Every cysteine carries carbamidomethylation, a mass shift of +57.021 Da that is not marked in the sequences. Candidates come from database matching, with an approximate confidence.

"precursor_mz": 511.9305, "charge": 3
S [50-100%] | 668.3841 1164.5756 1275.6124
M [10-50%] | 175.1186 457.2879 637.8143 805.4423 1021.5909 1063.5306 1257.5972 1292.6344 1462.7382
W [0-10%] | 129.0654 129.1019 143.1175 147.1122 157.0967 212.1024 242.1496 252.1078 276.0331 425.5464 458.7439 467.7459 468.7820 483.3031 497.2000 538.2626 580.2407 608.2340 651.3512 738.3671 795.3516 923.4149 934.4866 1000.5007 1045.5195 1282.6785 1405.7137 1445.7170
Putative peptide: AGIQTEEHPNPGKR - near certain, 99%
Modifications: none
Calculated mass: 1532.7696 Da
Precursor mass error: +0.1 ppm
Share of listed intensity explained: 77%
Backbone bonds with an ion: 10 of 13
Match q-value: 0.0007
Protein match: E3 ubiquitin-protein ligase DTX3L (DTX3L, Q8TDB6)
Position in protein: 641-654
Fragment annotation: {"175.1186": "y1", "457.2879": "y4", "668.3841": "y6", "805.4423": "y7", "934.4866": "y8", "467.7459": "y8 2+", "1063.5306": "y9", "1164.5756": "y10", "1292.6344": "y11", "1405.7137": "y12", "1462.7382": "y13", "129.0654": "b2", "242.1496": "b3", "651.3512": "y6-NH3", "458.7439": "y8-H2O 2+", "1045.5195": "y9-H2O", "1275.6124": "y11-NH3", "637.8143": "y11-H2O 2+", "1445.7170": "y13-NH3", "212.1024": "internal-PN", "497.2000": "internal-TEEH"}

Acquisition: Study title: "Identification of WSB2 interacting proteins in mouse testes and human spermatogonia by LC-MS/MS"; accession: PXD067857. Species listed for the study: Homo sapiens and Mus musculus. Sample details: material: spermatogonia cell line lysate; treatment: anti-WSB2 pull-down. Cleaved with trypsin. Instrument of acquisition: Orbitrap Fusion Lumos. The software merged each recognised isotope cluster into one peak at charge 1.